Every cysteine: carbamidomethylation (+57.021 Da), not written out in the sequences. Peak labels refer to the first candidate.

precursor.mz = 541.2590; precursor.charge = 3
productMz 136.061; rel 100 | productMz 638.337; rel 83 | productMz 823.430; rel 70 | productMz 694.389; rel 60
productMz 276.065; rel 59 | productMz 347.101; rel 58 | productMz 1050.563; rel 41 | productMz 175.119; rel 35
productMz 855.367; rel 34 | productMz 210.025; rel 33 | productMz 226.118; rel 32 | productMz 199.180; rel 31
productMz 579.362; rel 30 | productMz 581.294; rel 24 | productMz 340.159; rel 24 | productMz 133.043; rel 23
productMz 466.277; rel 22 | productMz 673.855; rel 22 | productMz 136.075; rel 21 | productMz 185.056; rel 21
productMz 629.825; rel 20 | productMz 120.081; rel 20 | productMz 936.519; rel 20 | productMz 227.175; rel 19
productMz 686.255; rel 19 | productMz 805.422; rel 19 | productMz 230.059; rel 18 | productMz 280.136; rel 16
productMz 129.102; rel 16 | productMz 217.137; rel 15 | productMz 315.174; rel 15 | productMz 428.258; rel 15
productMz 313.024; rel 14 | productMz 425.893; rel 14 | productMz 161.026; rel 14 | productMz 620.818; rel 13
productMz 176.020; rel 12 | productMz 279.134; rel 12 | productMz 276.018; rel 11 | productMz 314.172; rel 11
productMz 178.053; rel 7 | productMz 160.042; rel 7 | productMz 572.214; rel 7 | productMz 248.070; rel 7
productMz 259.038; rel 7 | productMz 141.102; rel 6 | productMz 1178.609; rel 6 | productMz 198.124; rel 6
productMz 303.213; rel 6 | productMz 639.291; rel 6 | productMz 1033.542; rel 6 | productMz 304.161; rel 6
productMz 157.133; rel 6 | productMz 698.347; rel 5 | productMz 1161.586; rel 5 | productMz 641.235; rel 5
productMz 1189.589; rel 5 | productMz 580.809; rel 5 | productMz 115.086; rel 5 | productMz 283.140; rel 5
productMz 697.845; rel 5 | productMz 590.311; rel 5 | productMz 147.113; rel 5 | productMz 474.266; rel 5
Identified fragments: 175.119: y1; 303.213: y2; 466.277: y3; 579.362: y4; 694.389: y5; 823.430: y6; 936.519: y7; 1050.563: y8; 1178.609: y9; 638.337: y10^2; 425.893: y10^3; 673.855: y11^2; 276.065: b2; 347.101: b3; 572.214: b5; 686.255: b6; 805.422: y6-H2O; 1161.586: y9-NH3; 580.809: y9-H2O^2; 581.294: y9-NH3^2; 629.825: y10-NH3^2; 133.043: a1; 248.070: a2; 198.124: internal-PQ-CO; 226.118: internal-PQ; 340.159: internal-PQN; 136.075: immonium Y
What it could be:
* CDAPQNLEDLYKR | near certain, 99%
Formula: C68H108N20O24S; Theoretical neutral mass: 1620.7566 Da; Explained intensity: 58%; Cleavages seen: 11 of 12; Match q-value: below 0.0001; Source protein: Glutamyl-tRNA(Gln) amidotransferase subunit A (gatA, Q9HVT8); Position in protein: 331-343; Protein's organism: Pseudomonas aeruginosa; Neutral mass: 1620.755 Da; Order not fixed by the main ion series: C1-D2

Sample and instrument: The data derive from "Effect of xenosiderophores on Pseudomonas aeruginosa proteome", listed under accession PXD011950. The origin of the sample is Pseudomonas aeruginosa PAO1. Experimental condition: strain: PAO1; material: cell lysate; medium: iron-starvation medium. Proteins were proteolysed with trypsin. These spectra were measured on Q Exactive.